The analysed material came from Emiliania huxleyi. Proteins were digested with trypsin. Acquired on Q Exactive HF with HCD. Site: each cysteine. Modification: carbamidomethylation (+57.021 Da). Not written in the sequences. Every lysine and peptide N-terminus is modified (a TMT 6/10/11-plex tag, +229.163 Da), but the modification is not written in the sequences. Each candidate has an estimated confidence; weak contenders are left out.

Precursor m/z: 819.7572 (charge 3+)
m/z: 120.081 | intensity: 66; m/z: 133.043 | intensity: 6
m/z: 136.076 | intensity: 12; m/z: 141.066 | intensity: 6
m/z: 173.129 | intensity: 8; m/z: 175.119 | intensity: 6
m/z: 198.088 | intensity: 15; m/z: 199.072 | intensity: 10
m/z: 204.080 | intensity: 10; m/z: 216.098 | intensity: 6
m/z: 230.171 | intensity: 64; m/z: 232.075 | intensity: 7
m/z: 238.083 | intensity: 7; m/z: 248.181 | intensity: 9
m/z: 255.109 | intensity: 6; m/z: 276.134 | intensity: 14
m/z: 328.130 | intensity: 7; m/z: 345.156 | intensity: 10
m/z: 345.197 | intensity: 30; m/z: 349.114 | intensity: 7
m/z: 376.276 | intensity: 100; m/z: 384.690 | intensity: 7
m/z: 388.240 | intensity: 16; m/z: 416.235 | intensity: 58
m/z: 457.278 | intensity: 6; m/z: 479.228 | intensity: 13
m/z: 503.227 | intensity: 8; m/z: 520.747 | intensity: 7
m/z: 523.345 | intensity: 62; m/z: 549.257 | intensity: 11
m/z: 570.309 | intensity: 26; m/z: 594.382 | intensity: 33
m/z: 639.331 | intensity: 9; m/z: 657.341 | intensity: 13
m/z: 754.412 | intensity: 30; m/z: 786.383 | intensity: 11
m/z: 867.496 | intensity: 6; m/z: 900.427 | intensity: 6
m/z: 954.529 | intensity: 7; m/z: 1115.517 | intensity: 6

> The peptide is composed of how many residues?
Its length is 19 residues.

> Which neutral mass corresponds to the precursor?
It comes to 2456.250 Da, via (m/z − 1.00728) × 3.

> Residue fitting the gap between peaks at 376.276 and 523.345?
Gap of 147.069 observed, consistent with residue mass 147.068 for phenylalanine (F).

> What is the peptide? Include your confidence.
DAPGSENGTGLFQSICAFK
Estimated probability: 0.99

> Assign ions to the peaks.
376.276 y1, 523.345 y2, 594.382 y3, 754.412 y4, 867.496 y5, 954.529 y6, 345.197 b1, 416.235 b2, 570.309 b4, 657.341 b5, 786.383 b6, 900.427 b7, 1115.517 b10, 639.331 b5-H2O, 388.240 a2, 198.088 internal-QS-H2O, 204.080 internal-CA-CO, 216.098 internal-QS, 232.075 internal-CA, 276.134 internal-FQ, 120.081 imm. F, 133.043 imm. C(cam), 230.171 intact tag

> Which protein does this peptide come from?
Phosphoribulokinase, chloroplastic (EMIHUDRAFT_432636, R1E1E6), residues 345 to 363.

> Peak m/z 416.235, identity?
Assignment for m/z 416.235: b2, i.e. the first 2 residues (DA), charge 1+.

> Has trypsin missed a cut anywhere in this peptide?
None were missed.

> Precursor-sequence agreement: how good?
The expected m/z is 819.7543, making the error +3.5 ppm.